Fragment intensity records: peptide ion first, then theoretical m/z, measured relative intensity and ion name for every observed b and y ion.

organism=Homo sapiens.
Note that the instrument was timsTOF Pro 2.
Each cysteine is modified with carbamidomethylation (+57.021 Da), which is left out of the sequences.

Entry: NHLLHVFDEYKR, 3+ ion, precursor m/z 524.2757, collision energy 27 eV
	252.109 32 b2
	308.172 56 b5++
	355.677 19 y5++
	357.706 42 b6++
	365.193 52 b3
	429.211 44 y6++
	466.277 52 y3
	478.277 49 b4
	478.745 17 y7++
	547.275 100 y8++
	595.320 50 y4
	603.817 45 y9++
	615.336 7 b5
	660.359 19 y10++
	710.347 79 y5
	857.415 89 y6
	956.484 30 y7
	976.500 36 b8

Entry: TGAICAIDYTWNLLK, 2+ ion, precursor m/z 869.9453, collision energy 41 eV
	230.114 29 b3
	343.198 27 b4
	373.281 35 y3
	487.324 43 y4
	503.228 34 b5
	574.265 100 b6
	673.403 69 y5
	687.349 37 b7
	774.451 55 y6
	802.376 25 b8
	937.514 37 y7
	1052.541 90 y8
	1066.487 24 b10
	1165.625 73 y9
	1236.662 78 y10
	1252.567 31 b11
	1396.693 66 y11

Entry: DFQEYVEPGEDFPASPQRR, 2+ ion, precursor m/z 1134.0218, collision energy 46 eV
	556.331 76 y4
	782.336 100 b6
	811.453 16 y7
	911.378 48 b7
	958.522 71 y8
	1356.666 15 y12
	1553.643 96 b13

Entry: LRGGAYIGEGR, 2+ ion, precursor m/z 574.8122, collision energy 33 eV
	232.140 37 y2
	270.192 54 b2
	418.204 100 y4
	455.272 57 b5
	531.289 22 y5
	618.336 70 b6
	694.352 90 y6
	731.420 23 b7
	765.389 29 y7
	788.441 21 b8
	822.410 53 y8
	879.432 56 y9
	917.484 27 b9
	974.505 26 b10

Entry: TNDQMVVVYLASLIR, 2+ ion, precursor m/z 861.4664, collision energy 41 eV
	288.203 10 y2
	331.125 22 b3
	401.287 31 y3
	459.183 57 b4
	488.319 27 y4
	559.356 54 y5
	590.224 40 b5
	672.440 23 y6
	689.292 23 b6
	788.361 27 b7
	835.504 49 y7
	887.429 9 b8
	934.572 57 y8
	1033.641 100 y9
	1050.492 7 b9
	1132.709 43 y10
	1234.614 12 b11
	1263.749 17 y11
	1391.808 12 y12
	1506.835 11 y13

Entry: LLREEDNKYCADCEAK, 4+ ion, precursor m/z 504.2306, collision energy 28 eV
	507.223 100 y4
	572.742 39 y9++
	581.299 34 b9++
	622.250 17 y5
	754.346 63 b12++
	756.389 46 b6
	853.318 92 y7
	998.527 75 b8
	1016.381 17 y8

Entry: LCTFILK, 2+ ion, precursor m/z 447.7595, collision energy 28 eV
	260.197 28 y2
	274.122 41 b2
	373.281 28 y3
	375.170 8 b3
	520.349 8 y4
	522.238 57 b4
	621.397 38 y5
	635.322 30 b5
	781.428 100 y6

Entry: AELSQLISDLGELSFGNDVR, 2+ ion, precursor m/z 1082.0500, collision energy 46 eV
	274.187 35 y2
	314.171 43 b3
	389.214 17 y3
	401.203 48 b4
	503.257 16 y4
	529.262 17 b5
	560.279 20 y5
	642.346 100 b6
	707.347 25 y6
	755.430 9 b7
	794.379 36 y7
	907.463 8 y8
	957.489 25 b9
	1036.506 32 y9
	1070.573 28 b10
	1093.527 39 y10
	1127.594 16 b11
	1206.611 54 y11
	1256.637 34 b12
	1321.638 71 y12
	1369.721 9 b13
	1408.670 45 y13
	1521.754 26 y14
	1634.838 7 y15